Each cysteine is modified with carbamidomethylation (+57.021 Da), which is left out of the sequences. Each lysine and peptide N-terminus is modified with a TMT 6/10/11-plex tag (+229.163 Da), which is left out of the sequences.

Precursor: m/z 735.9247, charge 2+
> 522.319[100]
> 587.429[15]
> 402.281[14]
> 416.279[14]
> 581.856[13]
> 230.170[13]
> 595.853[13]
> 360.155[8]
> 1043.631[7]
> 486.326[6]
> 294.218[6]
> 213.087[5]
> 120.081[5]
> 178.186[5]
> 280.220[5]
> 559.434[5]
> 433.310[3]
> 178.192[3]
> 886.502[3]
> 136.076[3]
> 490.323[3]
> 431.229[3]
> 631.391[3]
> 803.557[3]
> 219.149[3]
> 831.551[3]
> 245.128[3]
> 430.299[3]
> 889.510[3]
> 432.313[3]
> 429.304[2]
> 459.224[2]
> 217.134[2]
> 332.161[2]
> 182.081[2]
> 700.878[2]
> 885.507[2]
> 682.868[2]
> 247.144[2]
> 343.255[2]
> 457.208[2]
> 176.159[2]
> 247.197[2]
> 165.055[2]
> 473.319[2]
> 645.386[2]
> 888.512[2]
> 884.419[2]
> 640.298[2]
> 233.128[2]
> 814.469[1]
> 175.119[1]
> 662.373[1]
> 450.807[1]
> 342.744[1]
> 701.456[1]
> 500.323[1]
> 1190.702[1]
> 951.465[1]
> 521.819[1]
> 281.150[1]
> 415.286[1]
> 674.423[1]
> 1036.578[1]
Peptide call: KPFPDFVY
Confidence: 95%
Mods: only the fixed ones
Elemental formula: C68[13C]8H109N11[15N]2O16
Precursor mass error: +1.6 ppm
Intensity explained: 61%
Bond coverage: 5 of 7
Taxon: Homo sapiens
Measured neutral mass: 1469.835 Da
Cleavage: one end was not made by the enzyme
Assignments:
| m/z | ion |
|---|---|
| 120.081 | imm(F) |
| 136.076 | imm(Y) |
| 182.081 | y1 |
| 213.087 | internal PD |
| 217.134 | internal PF-CO |
| 219.149 | internal FV-CO |
| 230.170 | cleaved tag |
| 245.128 | internal PF |
| 247.144 | internal FV |
| 281.150 | y2 |
| 360.155 | internal FPD |
| 457.208 | internal PFPD |
| 459.224 | internal PDFV |
| 522.319 | b5²⁺ |
| 559.434 | a1 |
| 587.429 | b1 |
| 595.853 | b6²⁺ |
| 640.298 | y5 |
| 645.386 | b7²⁺ |
| 803.557 | a3 |
| 831.551 | b3 |
| 884.419 | y7 |
| 1043.631 | b5 |
| 1190.702 | b6 |

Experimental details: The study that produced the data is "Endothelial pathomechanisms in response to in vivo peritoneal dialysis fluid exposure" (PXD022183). Sample organism: Homo sapiens. Peptides were produced with trypsin as the protease. Tandem mass spectra were obtained on Q Exactive by means of HCD fragmentation.